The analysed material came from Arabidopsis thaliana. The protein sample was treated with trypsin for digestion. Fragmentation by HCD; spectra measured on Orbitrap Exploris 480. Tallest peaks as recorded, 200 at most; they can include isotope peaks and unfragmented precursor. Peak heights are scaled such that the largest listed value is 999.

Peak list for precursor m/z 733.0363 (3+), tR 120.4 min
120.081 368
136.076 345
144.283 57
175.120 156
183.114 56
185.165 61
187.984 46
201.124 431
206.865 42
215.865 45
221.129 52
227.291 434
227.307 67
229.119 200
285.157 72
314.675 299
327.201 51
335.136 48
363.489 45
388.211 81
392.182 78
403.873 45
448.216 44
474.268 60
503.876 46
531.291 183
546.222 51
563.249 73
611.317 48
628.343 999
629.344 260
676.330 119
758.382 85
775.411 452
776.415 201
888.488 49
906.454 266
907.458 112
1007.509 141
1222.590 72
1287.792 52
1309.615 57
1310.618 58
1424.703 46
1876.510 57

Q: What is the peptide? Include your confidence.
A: DLYGNIVLSGGTTMFPGIADR (99%)

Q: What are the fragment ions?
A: y1 (175.120), y4 (474.268), y5 (531.291), y6 (628.343), y6(2+) (314.675), y7(2+) (388.211), y8 (906.454), y9 (1007.509), y12 (1222.590), y13 (1309.615), b2 (229.119), b3 (392.182), b5 (563.249), b6 (676.330), b8 (888.488), y6-NH3 (611.317), b5-NH3 (546.222), b7-NH3 (758.382), a2 (201.124), internal GNI (285.157), internal NIV (327.201), internal YGN (335.136), imm F (120.081), imm Y (136.076), y6 M+1 (629.344), y8 M+1 (907.458), y13 M+1 (1310.618)

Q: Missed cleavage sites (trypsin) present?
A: Missed sites: 0.